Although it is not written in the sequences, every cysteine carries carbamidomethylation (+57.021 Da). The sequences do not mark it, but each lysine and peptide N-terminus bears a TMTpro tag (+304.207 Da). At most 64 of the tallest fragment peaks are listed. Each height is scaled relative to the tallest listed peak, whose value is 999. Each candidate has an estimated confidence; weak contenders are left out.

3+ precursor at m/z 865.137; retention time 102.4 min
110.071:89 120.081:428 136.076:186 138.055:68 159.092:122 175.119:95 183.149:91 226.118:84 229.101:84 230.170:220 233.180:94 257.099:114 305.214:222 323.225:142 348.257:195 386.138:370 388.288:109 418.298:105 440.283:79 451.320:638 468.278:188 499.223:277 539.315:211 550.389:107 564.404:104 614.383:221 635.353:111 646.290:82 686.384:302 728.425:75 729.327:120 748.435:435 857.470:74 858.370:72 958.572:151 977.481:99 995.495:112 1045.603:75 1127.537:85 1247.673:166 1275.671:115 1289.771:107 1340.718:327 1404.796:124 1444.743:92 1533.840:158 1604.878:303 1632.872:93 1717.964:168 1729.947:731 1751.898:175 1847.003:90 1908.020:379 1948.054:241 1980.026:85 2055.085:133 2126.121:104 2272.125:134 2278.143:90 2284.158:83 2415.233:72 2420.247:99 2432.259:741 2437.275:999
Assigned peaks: 451.320: y1 +K | 614.383: y2 +Y | 1340.718: y8 | 1908.020: y14 | 2055.085: y15 +F | 2126.121: y16 +A | 468.278: b1 +Y | 539.315: b2 +A | 686.384: b3 +F | 1980.026: b15 | 440.283: a1 | 120.081: immonium F | 136.076: immonium Y | 305.214: cleaved tag
Peptide matches:
* YAFPVSNGLPLFAFEYK with a sodium ion in place of a proton (+21.982 Da); the site is not settled: 0.40
Measured neutral mass: 2592.389 Da

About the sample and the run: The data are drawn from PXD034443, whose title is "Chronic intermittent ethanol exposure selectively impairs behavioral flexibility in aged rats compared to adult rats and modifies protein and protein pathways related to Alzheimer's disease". The origin of the sample is Rattus norvegicus. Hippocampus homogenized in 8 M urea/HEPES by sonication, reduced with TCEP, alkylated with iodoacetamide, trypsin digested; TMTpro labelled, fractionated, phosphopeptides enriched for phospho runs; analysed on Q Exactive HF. Experimental condition: material: hippocampus; time: young adult (8 weeks old at start); tmt mix: ethanol gavage and water gavage rats; fraction: 21. The proteins were cleaved with trypsin. For these measurements the instrument was Q Exactive HF.